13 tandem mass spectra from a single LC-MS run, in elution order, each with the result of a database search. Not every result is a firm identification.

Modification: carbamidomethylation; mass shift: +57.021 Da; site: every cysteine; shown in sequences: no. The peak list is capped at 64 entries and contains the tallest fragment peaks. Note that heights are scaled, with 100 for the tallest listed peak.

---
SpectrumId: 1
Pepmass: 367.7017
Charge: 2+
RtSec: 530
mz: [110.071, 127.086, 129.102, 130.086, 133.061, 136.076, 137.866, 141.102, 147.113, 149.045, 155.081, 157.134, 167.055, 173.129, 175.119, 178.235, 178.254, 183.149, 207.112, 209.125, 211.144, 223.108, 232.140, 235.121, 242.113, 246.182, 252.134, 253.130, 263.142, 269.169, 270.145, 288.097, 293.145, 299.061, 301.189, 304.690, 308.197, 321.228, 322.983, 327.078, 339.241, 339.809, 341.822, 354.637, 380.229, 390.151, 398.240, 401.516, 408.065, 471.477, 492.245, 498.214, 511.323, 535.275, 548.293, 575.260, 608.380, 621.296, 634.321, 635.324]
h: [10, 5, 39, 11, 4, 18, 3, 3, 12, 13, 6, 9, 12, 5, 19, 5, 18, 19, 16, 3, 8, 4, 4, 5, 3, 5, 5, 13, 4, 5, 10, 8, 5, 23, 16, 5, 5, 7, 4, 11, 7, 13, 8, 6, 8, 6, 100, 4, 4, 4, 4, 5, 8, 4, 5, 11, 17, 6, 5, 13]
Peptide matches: unassigned

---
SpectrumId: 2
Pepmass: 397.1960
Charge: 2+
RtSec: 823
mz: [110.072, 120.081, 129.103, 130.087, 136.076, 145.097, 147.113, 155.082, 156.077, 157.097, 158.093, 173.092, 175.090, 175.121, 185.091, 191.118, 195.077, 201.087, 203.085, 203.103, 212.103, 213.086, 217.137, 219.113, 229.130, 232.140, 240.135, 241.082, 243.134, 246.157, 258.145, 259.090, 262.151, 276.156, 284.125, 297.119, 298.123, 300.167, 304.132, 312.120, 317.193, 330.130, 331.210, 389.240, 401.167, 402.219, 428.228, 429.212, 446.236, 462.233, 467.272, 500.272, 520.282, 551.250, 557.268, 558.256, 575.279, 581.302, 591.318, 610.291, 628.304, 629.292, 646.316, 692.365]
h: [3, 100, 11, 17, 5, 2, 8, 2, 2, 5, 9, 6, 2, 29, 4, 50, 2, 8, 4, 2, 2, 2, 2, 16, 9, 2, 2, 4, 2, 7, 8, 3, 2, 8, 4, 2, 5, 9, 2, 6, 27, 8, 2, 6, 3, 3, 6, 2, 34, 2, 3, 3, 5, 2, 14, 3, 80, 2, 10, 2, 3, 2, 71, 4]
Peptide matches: no reliable match

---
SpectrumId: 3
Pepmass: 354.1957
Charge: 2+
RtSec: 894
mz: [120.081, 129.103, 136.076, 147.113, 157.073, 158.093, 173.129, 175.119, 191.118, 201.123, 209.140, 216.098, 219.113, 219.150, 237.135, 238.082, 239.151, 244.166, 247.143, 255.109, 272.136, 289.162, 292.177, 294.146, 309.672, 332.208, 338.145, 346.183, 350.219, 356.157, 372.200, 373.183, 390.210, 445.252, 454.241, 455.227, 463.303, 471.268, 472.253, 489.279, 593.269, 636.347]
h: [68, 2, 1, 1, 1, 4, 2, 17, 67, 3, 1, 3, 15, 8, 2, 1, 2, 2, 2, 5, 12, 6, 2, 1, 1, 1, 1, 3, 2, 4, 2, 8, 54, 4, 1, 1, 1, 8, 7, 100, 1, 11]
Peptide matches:
- AFGSGLR (very low)
Assignments: 489.279 y5, 120.081 imm F, 191.118 a2, 175.119 y1, 219.113 b2, 636.347 y6, 471.268 y5-H2O, 472.253 y5-NH3, 158.093 y1-NH3, 309.672 y6-H2O++

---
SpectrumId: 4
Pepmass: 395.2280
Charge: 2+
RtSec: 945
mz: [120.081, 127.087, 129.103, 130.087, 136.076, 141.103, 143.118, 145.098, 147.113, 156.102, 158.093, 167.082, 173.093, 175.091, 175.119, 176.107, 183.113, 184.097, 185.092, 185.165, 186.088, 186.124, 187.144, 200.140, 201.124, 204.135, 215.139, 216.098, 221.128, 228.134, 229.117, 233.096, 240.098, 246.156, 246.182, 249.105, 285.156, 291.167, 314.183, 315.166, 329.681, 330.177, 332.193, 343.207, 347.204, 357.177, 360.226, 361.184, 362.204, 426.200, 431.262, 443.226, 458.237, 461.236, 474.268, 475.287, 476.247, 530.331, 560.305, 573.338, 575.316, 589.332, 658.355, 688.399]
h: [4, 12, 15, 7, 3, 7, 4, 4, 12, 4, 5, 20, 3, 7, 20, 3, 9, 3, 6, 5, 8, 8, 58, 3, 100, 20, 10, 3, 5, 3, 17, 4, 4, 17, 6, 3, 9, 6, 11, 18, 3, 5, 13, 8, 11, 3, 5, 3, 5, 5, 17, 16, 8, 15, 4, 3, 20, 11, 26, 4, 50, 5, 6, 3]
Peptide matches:
- TLVETAR (high)
PTMs: none
Calculated monoisotopic mass: 788.4392 Da
Order taken from the database: none
Assignments: 187.144 a2, 575.316 y5, 175.119 y1, 476.247 y4, 246.156 y2, 347.204 y3, 215.139 b2, 458.237 y4-H2O, 158.093 y1-NH3, 330.177 y3-NH3, 688.399 y6

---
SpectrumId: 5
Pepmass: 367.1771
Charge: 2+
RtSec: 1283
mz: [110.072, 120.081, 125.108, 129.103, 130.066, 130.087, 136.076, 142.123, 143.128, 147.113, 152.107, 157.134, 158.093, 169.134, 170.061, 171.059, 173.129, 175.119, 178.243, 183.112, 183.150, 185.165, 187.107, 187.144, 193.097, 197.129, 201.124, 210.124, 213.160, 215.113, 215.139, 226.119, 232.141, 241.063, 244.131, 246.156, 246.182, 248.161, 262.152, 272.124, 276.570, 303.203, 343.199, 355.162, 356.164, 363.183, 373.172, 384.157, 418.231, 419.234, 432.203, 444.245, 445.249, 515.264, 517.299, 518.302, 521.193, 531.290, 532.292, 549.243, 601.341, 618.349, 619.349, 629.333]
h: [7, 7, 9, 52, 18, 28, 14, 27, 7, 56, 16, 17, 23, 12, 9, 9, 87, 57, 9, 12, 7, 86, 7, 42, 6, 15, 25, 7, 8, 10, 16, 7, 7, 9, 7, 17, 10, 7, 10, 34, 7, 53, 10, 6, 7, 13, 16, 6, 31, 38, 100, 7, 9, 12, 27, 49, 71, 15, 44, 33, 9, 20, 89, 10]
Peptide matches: not identified

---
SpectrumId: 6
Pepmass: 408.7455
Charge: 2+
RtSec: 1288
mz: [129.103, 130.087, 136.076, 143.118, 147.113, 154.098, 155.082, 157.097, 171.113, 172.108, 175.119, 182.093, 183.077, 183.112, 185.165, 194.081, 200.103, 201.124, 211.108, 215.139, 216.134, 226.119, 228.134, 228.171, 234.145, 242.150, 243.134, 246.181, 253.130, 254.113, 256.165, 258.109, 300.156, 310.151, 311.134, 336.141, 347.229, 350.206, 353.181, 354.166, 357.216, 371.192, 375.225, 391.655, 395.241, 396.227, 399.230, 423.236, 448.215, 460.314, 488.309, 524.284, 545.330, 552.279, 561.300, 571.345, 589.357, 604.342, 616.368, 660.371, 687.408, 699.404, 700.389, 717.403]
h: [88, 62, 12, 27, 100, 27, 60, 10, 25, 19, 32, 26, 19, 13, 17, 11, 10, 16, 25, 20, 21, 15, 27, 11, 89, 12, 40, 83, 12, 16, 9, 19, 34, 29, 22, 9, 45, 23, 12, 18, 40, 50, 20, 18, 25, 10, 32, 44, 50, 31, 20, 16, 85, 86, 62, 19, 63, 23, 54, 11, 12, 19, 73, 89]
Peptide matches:
- VQELLSK (high)
PTMs: none
Calculated monoisotopic mass: 815.4753 Da
Order taken from the database: V1-Q2
Assignments: 147.113 y1, 234.145 y2, 129.103 y1-H2O, 700.389 y6-NH3, 589.357 y5, 130.087 y1-NH3, 371.192 internal QEL, 347.229 y3, 460.314 y4, 228.134 b2, 211.108 b2-NH3, 350.206 y6-H2O++, 216.134 y2-H2O, 699.404 y6-H2O, 571.345 y5-H2O, 353.181 internal QEL-H2O
Further peaks fit a co-eluting peptide: VGVLGSER (2+, m/z 408.73): 157.097 b2, 175.119 y1, 256.165 b3, 448.215 y4, 561.300 y5, 660.371 y6

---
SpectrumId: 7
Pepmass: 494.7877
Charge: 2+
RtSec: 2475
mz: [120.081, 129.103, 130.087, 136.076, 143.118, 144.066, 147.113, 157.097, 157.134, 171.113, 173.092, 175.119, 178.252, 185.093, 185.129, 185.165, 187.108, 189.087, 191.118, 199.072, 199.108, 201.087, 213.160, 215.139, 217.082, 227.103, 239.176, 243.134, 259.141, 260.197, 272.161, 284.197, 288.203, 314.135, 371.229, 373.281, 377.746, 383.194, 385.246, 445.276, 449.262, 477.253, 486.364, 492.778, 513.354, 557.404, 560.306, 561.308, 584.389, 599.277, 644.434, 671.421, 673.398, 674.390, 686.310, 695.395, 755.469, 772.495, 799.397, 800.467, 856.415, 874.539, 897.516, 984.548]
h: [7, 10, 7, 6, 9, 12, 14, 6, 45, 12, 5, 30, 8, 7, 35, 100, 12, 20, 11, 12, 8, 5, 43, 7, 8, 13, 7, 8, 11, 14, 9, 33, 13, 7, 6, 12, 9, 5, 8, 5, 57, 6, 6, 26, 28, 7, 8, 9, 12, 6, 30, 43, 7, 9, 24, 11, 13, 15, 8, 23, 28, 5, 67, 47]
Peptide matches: unidentified
A peptide near this m/z would explain some peaks: IVAIVSPESAPIKR (3+, m/z 493.97): 175.119 y1, 213.160 b2, 284.197 b3, 513.354 y4, 584.389 y5, 671.421 y6, 800.467 y7, 897.516 y8, 984.548 y9

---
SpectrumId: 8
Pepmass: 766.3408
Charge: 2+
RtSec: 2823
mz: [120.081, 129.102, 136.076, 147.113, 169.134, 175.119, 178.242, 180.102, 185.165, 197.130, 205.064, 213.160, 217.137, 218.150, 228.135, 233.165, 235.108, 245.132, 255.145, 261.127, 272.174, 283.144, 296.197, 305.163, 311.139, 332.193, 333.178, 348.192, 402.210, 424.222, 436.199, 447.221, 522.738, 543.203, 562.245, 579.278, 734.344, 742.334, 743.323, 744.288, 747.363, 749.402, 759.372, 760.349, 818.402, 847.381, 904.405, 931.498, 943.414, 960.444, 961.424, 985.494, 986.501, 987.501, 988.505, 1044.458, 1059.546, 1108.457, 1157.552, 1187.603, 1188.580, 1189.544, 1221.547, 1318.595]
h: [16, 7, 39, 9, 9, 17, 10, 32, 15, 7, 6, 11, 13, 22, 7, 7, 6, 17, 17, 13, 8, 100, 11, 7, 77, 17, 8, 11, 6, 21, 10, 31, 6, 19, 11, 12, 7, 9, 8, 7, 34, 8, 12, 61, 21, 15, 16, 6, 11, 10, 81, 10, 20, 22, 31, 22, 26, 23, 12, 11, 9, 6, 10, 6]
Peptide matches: no peptide assigned
A peptide near this m/z would explain some peaks: LMVQAGLAPSTSEAR (2+, m/z 765.90): 175.119 y1, 245.132 b2, 747.363 y7, 818.402 y8, 988.505 y10, 1059.546 y11, 1187.603 y12

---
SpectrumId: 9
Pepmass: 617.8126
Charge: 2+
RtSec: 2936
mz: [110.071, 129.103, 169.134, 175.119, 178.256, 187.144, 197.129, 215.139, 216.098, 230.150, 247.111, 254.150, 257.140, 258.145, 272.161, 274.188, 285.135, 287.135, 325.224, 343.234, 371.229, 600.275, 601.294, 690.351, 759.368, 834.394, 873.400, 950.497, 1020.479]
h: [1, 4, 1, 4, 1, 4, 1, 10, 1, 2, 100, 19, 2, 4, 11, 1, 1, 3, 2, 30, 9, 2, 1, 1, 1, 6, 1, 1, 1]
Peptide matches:
- TLFNGTPDDVR (fairly high)
PTMs: none
Calculated monoisotopic mass: 1233.5990 Da
Order taken from the database: T1-L2, G5-T6, P7-D9
Assignments: 215.139 b2, 187.144 a2, 175.119 y1, 1020.479 y9, 197.129 b2-H2O, 274.188 y2, 601.294 y5, 873.400 y8, 759.368 y7

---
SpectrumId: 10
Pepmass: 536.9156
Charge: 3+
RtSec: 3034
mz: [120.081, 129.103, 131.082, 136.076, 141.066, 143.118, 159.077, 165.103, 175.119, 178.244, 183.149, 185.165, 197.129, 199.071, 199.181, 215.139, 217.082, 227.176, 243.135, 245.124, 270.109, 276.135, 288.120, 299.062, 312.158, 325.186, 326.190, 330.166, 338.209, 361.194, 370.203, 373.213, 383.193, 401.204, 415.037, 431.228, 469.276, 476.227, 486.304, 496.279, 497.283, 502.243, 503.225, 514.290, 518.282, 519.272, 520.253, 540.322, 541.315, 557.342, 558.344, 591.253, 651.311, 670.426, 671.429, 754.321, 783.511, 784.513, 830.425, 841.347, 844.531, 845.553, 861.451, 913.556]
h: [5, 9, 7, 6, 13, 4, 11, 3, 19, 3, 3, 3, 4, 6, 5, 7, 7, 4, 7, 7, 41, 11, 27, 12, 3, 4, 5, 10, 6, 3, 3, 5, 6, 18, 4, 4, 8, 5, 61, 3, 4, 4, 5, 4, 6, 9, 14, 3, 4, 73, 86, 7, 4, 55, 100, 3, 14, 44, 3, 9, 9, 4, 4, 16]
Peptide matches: no reliable match
A peptide near this m/z would explain some peaks: ASELLAPTLR (2+, m/z 535.81): 159.077 b2, 175.119 y1, 288.120 b3, 401.204 b4, 486.304 y4, 514.290 b5, 557.342 y5, 670.426 y6, 783.511 y7

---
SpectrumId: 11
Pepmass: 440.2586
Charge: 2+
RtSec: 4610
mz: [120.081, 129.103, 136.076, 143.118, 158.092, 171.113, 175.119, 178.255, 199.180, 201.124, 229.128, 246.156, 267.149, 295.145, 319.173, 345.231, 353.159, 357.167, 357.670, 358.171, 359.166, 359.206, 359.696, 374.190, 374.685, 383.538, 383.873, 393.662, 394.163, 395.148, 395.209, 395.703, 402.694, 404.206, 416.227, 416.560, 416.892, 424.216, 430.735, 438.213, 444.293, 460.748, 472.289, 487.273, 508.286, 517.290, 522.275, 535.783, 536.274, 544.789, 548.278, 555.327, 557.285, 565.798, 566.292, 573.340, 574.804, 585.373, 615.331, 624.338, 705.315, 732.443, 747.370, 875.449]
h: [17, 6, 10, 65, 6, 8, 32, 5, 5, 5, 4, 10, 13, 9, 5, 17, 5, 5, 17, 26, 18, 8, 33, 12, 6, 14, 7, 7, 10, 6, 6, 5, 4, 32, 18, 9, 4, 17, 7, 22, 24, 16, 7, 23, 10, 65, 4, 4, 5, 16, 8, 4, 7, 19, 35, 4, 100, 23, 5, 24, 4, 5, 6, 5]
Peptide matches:
- FFLIPSR (fairly high)
PTMs: none
Calculated monoisotopic mass: 878.5014 Da
Order taken from the database: P5-S6
Assignments: 175.119 y1, 585.373 y5, 120.081 imm F, 267.149 a2, 295.145 b2, 359.206 y3, 472.289 y4, 158.092 y1-NH3, 732.443 y6

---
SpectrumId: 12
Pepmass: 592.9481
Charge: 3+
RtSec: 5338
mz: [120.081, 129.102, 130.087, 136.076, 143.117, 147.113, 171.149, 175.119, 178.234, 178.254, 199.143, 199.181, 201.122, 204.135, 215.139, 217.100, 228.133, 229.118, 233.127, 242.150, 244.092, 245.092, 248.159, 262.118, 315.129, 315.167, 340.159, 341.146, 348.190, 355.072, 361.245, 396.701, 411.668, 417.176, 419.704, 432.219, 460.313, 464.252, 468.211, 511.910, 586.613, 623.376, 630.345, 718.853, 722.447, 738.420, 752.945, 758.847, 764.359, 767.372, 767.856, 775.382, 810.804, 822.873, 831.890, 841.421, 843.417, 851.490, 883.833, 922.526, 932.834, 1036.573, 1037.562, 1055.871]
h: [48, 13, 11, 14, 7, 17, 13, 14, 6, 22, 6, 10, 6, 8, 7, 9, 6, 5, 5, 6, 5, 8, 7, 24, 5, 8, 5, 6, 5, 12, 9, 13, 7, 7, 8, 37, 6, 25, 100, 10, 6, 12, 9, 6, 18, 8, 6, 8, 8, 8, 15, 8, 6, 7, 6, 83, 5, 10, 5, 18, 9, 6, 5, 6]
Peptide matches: not identified
A peptide near this m/z would explain some peaks: FNAEVYVLTK (2+, m/z 592.32): 147.113 y1, 248.159 y2, 262.118 b2, 361.245 y3, 460.313 y4, 623.376 y5, 722.447 y6, 851.490 y7, 922.526 y8, 1036.573 y9

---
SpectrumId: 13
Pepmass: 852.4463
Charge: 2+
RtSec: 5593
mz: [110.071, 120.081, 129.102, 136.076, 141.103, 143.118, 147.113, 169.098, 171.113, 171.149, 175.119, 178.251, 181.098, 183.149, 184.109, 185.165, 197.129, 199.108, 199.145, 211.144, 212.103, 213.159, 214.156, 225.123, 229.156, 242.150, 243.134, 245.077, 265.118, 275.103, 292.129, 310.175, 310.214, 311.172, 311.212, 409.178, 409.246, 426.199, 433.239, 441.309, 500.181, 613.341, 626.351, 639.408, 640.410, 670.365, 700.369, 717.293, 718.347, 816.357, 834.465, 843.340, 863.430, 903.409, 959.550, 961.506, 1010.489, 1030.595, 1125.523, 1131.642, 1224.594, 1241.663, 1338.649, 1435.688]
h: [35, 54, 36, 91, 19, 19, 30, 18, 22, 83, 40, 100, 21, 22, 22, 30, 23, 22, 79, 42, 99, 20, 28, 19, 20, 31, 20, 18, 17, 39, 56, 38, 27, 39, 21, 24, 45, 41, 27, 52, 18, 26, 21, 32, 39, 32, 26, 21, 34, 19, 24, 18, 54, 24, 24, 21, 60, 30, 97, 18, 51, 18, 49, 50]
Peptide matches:
- EDLSQTASALAAITGQK (medium)
Assignments: 129.102 y1-H2O, 147.113 y1, 1030.595 y11, 433.239 y4, 903.409 b9, 959.550 y10, 245.077 b2, 1241.663 y13-H2O, 1131.642 y12

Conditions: The sample was obtained from Moorella thermoacetica ATCC 39073. Proteins were proteolysed with trypsin. Acquired on Orbitrap Fusion Lumos with HCD.